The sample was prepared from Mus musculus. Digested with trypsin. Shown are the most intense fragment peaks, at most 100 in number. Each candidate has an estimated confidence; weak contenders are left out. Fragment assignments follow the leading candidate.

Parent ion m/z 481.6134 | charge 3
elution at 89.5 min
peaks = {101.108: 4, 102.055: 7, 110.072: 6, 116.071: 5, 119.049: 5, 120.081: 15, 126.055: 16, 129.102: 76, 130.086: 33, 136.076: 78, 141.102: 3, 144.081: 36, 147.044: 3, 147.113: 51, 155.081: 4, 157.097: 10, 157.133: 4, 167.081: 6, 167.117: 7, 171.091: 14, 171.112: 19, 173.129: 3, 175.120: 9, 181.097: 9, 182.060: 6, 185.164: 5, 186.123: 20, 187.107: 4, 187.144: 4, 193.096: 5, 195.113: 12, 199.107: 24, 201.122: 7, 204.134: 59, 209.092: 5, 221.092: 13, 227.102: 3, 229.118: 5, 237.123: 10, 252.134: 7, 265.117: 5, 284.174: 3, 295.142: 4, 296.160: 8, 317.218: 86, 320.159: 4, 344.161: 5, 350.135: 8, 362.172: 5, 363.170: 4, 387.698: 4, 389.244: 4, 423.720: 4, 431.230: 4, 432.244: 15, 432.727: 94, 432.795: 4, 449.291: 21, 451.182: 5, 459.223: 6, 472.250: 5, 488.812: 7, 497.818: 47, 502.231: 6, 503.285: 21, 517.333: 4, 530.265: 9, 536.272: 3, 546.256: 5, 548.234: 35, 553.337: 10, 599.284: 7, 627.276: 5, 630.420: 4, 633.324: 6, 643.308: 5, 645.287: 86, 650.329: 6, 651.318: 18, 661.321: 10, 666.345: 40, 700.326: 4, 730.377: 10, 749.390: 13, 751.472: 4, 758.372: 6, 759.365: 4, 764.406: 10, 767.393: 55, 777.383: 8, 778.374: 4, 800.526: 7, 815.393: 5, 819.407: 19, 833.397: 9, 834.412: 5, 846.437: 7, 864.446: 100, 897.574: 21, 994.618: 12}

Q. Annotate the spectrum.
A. [(136.076, "imm Y"), (129.102, "y1-H2O"), (147.113, "y1"), (497.818, "y9++"), (130.086, "y1-NH3"), (449.291, "y8++"), (897.574, "y8"), (221.092, "b2"), (994.618, "y9"), (553.337, "y10-H2O++"), (488.812, "y9-H2O++"), (800.526, "y7"), (252.134, "PPG internal"), (102.055, "imm E"), (193.096, "a2"), (546.256, "b5"), (643.308, "b6"), (517.333, "y4"), (630.420, "y5"), (389.244, "y3"), (320.159, "b3"), (700.326, "b7"), (101.108, "imm K")]

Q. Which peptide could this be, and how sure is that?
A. YGVEPPGLIKLEK
Chance of being right: 99%

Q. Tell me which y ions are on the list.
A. y1, y3, y4, y5, y7, y8 and y9.

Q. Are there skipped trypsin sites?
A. The missed-cleavage count is 1, with no cut after K10.

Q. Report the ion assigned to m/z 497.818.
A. That's y9++ at m/z 497.818, in other words the last 9 residues (PPGLIKLEK), charge 2+.

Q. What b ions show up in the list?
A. b2, b3, b5, b6 and b7.